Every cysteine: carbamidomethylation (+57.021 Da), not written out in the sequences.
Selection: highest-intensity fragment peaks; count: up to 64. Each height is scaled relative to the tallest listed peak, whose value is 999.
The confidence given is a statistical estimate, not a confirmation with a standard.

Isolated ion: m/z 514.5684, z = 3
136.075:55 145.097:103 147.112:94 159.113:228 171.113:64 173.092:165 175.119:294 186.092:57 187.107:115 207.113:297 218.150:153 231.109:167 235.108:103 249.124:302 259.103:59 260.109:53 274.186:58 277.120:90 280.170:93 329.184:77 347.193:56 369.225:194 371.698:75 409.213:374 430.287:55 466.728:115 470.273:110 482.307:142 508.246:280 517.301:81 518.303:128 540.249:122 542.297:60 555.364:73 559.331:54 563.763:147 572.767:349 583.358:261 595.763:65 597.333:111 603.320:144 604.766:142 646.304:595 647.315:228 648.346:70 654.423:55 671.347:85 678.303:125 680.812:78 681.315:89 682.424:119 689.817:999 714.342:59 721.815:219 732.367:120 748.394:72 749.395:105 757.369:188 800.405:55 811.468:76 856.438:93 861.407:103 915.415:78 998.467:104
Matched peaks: 175.119 y1 +R | 274.186 y2 +V | 430.287 y3 +R | 559.331 y4 +E | 280.170 y4++ | 409.213 y6++ +EE | 466.728 y7++ +D | 540.249 y8++ +M(ox) | 604.766 y9++ +E | 678.303 y10++ +F | 721.815 y11++ +S | 187.107 b2 +VS | 542.297 y4-NH3 | 671.347 y5-NH3 | 800.405 y6-NH3 | 915.415 y7-NH3 | 508.246 y8-CH4SO++ | 572.767 y9-CH4SO++ | 595.763 y9-H2O++ | 646.304 y10-CH4SO++ | 689.817 y11-CH4SO++ | 159.113 a2
Top candidate: VSFEM(ox)DEEERVR
Match confidence: 0.99
Modified residues: oxidation on M5; Chemical formula: C63H100N18O25S; Calculated mass: 1540.6828 Da; Precursor mass error: +0.4 ppm; Cleavages seen: 10 of 11; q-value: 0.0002; Protein match: MICOS complex subunit Mic25 (Chchd6, Q91VN4); Position in protein: 12-23; Precursor neutral mass: 1540.683 Da

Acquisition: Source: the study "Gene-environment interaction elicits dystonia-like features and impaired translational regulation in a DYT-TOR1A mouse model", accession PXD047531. Species: Mus musculus. The sample: material: cerebral cortex; treatment: naive (no nerve injury); fraction: 5. Cleavage enzyme: trypsin. Run on Orbitrap Fusion, fragmented with HCD.